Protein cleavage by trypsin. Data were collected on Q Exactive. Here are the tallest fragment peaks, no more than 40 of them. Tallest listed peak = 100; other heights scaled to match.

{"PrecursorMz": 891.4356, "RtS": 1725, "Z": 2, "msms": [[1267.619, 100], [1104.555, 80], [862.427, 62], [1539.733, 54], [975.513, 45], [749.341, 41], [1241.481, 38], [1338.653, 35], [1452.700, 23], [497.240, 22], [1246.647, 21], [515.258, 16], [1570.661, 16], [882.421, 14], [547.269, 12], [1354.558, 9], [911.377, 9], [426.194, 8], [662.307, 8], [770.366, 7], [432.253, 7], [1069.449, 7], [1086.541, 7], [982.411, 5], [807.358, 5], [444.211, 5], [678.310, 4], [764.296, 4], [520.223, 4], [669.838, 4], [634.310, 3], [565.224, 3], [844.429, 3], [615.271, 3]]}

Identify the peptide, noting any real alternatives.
{"EISNAYEILSDDEKR": "firm, 99%"}

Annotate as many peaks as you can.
{"y10": 1267.619, "y9": 1104.555, "y7": 862.427, "y13": 1539.733, "y8": 975.513, "y6": 749.341, "y11": 1338.653, "y12": 1452.700, "b5-H2O": 497.240, "precursor-H2O(2+)": 882.421, "b4-H2O": 426.194, "y5": 662.307, "y13(2+)": 770.366, "y3": 432.253, "y9-H2O": 1086.541, "b7": 807.358, "b4": 444.211, "b6": 678.310, "y11(2+)": 669.838, "y10(2+)": 634.310, "y7-H2O": 844.429}

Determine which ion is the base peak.
The ion observed at m/z 1267.619 is y10. It represents the last 10 residues (YEILSDDEKR), charge 1+.